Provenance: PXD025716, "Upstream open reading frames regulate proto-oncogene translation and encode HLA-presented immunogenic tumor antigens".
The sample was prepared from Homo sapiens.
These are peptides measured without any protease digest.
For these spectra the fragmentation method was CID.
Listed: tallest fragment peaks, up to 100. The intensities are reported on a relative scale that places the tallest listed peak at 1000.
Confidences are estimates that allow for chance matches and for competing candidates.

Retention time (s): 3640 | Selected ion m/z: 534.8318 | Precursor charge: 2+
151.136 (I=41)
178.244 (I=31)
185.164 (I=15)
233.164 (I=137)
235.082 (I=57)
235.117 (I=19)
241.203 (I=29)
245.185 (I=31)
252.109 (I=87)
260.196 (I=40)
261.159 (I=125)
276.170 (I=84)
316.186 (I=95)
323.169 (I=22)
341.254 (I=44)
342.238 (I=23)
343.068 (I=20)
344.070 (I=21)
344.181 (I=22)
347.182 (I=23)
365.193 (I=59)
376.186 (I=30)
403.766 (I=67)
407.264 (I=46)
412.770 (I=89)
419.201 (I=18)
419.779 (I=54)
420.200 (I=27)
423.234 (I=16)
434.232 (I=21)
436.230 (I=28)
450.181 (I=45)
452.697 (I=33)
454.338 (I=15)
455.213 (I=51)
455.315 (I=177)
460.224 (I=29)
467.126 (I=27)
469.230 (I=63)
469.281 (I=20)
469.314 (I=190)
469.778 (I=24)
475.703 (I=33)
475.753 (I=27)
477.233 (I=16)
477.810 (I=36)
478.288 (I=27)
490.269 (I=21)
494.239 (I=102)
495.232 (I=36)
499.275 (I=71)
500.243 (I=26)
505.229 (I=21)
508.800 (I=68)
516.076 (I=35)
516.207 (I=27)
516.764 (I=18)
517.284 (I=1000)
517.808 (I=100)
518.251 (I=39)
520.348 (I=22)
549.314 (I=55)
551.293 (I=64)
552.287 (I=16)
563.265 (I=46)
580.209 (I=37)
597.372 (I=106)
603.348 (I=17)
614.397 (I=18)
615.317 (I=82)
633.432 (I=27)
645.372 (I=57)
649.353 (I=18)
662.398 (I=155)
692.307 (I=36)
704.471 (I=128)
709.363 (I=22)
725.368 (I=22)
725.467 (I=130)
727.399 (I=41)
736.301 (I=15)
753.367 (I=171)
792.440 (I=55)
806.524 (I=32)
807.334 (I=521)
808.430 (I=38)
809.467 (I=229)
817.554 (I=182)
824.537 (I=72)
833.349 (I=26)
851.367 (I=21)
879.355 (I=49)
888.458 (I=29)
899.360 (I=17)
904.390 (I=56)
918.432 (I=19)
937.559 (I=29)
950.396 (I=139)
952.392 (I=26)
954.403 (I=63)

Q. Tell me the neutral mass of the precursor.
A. The expression (m/z − 1.00728) × 2 evaluates to 1067.649 Da.

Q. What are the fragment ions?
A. 235.082 is b2-NH3, 252.109 is b2, 260.196 is y2, 347.182 is b3-H2O, 365.193 is b3, 407.264 is y3, 419.201 is b4-NH3, 436.230 is b4, 469.281 is b8^2+, 477.810 is y8^2+, 520.348 is y4, 549.314 is b5, 633.432 is y5, 645.372 is b6-NH3, 662.398 is b6, 704.471 is y6, 792.440 is b7-NH3, 809.467 is b7, 817.554 is y7, 937.559 is b8

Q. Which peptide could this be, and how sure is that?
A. NHLALIFKI
How sure: 0.99